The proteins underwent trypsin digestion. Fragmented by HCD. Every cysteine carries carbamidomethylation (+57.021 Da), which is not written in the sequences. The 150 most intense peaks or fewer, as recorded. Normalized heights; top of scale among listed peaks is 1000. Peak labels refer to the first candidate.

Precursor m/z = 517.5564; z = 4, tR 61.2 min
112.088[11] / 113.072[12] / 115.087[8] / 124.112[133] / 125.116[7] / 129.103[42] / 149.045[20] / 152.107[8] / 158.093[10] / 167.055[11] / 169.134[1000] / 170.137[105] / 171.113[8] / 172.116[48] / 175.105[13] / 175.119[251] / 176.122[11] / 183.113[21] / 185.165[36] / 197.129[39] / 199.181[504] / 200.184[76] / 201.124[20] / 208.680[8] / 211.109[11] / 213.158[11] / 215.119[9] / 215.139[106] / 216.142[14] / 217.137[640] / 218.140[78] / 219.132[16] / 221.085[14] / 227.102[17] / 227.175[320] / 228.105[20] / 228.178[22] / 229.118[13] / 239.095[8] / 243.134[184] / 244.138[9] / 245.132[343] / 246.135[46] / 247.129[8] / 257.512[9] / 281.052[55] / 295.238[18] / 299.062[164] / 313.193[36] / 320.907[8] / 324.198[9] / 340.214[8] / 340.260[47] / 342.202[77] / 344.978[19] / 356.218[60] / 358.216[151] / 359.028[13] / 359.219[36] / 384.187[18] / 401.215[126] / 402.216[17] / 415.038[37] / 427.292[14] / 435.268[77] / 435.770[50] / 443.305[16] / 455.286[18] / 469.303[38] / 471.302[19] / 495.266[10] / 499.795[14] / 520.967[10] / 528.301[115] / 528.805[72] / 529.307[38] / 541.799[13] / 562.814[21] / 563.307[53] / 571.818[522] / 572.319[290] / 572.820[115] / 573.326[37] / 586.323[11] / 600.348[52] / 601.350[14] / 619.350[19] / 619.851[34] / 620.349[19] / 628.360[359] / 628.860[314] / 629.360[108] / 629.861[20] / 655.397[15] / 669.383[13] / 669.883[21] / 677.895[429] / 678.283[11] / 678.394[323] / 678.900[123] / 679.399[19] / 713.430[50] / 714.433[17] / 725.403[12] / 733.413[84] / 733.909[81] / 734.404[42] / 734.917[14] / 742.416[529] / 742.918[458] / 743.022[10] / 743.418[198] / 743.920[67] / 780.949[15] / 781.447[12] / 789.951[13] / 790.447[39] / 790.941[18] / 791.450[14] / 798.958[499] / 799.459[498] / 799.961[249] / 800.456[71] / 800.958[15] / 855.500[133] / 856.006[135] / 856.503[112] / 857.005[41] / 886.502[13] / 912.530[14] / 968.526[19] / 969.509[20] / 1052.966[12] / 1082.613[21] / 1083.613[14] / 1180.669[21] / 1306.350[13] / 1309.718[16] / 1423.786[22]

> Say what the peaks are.
175.119 is y1; 401.215 is y3; 600.348 is y5; 435.268 is y7++; 499.795 is y8++; 528.301 is y9++; 571.818 is y10++; 628.360 is y11++; 742.416 is y13++; 798.958 is y14++; 855.500 is y15++; 245.132 is b2; 358.216 is b3; 471.302 is b4; 713.430 is b6; 677.895 is b12++; 158.093 is y1-NH3; 384.187 is y3-NH3; 562.814 is y10-H2O++; 563.307 is y10-NH3++; 619.350 is y11-H2O++; 619.851 is y11-NH3++; 733.413 is y13-H2O++; 789.951 is y14-H2O++; 790.447 is y14-NH3++; 1180.669 is b11-H2O; 669.383 is b12-NH3++; 217.137 is a2; 443.305 is a4; 183.113 is internal-IS-H2O; 185.165 is internal-VI-CO; 199.181 is internal-LL-CO; 201.124 is internal-IS; 211.109 is internal-EV-H2O; 213.158 is internal-VI; 215.139 is internal-LE-CO; 227.102 is internal-PE; 227.175 is internal-LL; 229.118 is internal-EV; 243.134 is internal-LE; 340.260 is internal-LLL; 342.202 is internal-LEV; 356.218 is internal-LLE; 455.286 is internal-LLEV; 469.303 is internal-LLLE; 112.088 is R-NH3 immonium; 176.122 is y1 M+1; 200.184 is internal-LL-CO M+1; 216.142 is internal-LE-CO M+1; 218.140 is a2 M+1; 228.178 is internal-LL M+1; 244.138 is internal-LE M+1; 246.135 is b2 M+1; 359.219 is b3 M+1; 402.216 is y3 M+1; 435.770 is y7++ M+1; 528.805 is y9++ M+1; 529.307 is y9++ M+2; 572.319 is y10++ M+1; 572.820 is y10++ M+2; 573.326 is y10++ M+3; 601.350 is y5 M+1; 620.349 is y11-NH3++ M+1; 628.860 is y11++ M+1; 629.360 is y11++ M+2; 629.861 is y11++ M+3; 669.883 is b12-NH3++ M+1; 678.394 is b12++ M+1; 678.900 is b12++ M+2; 679.399 is b12++ M+3; 714.433 is b6 M+1; 733.909 is y13-H2O++ M+1; 742.918 is y13++ M+1; 743.418 is y13++ M+2; 743.920 is y13++ M+3; 790.941 is y14-NH3++ M+1; 791.450 is y14-NH3++ M+2; 799.459 is y14++ M+1; 799.961 is y14++ M+2; 800.456 is y14++ M+3; 856.006 is y15++ M+1; 856.503 is y15++ M+2; 857.005 is y15++ M+3

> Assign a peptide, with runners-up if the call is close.
1. LMLLLEVISGERLAKPER	0.99